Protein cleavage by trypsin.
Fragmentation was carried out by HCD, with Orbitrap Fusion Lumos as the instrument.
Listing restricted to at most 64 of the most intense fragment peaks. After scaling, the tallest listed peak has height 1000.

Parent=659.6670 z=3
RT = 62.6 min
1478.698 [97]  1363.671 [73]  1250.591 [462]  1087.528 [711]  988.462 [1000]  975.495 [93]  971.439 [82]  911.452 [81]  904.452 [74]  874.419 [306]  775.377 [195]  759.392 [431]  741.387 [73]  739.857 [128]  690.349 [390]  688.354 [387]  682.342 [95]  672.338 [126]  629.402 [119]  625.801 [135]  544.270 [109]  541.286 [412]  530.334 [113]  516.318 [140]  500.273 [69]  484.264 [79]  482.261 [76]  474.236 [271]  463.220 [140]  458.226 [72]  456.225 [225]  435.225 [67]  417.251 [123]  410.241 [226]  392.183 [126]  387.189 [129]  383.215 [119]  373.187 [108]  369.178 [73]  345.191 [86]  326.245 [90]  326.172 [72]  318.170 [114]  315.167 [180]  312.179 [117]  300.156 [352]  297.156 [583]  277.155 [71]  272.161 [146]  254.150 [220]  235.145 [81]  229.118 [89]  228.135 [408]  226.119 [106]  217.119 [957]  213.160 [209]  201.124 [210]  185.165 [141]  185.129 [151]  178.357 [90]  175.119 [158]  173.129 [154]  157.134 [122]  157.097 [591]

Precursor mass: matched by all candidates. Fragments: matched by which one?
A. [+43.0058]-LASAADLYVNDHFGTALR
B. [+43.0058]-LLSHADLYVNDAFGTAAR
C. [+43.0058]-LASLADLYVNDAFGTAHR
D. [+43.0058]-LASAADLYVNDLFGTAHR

C
In terms of matched b and y ions, the counts are 4 for A, 2 for B, 21 for C and 9 for D.

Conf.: probable
Fragment annotation:
988.462	y9
1087.528	y10
157.097	b1
297.156	b3-H2O
1250.591	y11
759.392	y7
541.286	y5
228.135	b2
688.354	y6
300.156	internal-LAD
874.419	y8
410.241	b4-H2O
254.150	internal-ASL-H2O
201.124	internal-SL
775.377	y14++
315.167	b3
175.119	y1
173.129	internal-SL-CO
185.129	internal-LA
272.161	internal-ASL
463.220	internal-ADLY
625.801	y11++
387.189	internal-SLAD
739.857	y13++
392.183	internal-DLY
157.134	internal-LA-CO
383.215	y3
312.179	y2
544.270	y10++
1478.698	y13
682.342	y12++
229.118	internal-DL
971.439	y9-NH3
484.264	y4
1363.671	y12
741.387	y7-H2O
277.155	internal-LY